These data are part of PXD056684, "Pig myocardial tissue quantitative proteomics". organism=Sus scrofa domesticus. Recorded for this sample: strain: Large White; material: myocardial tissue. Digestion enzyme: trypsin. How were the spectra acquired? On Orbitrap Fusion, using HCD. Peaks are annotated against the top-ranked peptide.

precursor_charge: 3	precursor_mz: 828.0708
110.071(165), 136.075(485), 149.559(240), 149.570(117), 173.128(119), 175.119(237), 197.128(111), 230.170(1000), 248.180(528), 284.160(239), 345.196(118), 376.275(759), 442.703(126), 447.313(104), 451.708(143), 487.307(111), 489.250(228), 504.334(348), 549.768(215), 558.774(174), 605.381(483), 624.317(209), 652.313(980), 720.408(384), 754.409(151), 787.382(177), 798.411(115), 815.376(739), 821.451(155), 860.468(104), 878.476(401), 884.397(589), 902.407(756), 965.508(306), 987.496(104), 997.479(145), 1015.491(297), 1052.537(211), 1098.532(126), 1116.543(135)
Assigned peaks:
immonium Y 136.075
whole tag 230.170
b1 345.196
y1 376.275
y2-NH3 487.307
b3 489.250
y2 504.334
y3 605.381
a4 624.317
b4 652.313
y4 720.408
a5 787.382
b5 815.376
y5 821.451
y6-H2O 860.468
y6 878.476
b6-H2O 884.397
b6 902.407
y7 965.508
a7 987.496
y16 2+ 997.479
b7 1015.491
y8 1052.537
b8-H2O 1098.532
b8 1116.543
Peptide matches:
  (tmt)-DSGYYSLTAENSSGTDTQK(tmt) (prob. 99%)
Modifications: a TMT 6/10/11-plex tag on the N-terminus and a TMT 6/10/11-plex tag on K19
Chemical formula: C99[13C]8H166N24[15N]2O41
Mass error: -0.3 ppm
Bond coverage: 15 of 18
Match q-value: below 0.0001
Measured neutral mass: 2481.191 Da
Order not shown by the fragments: S2-G3, A9-N11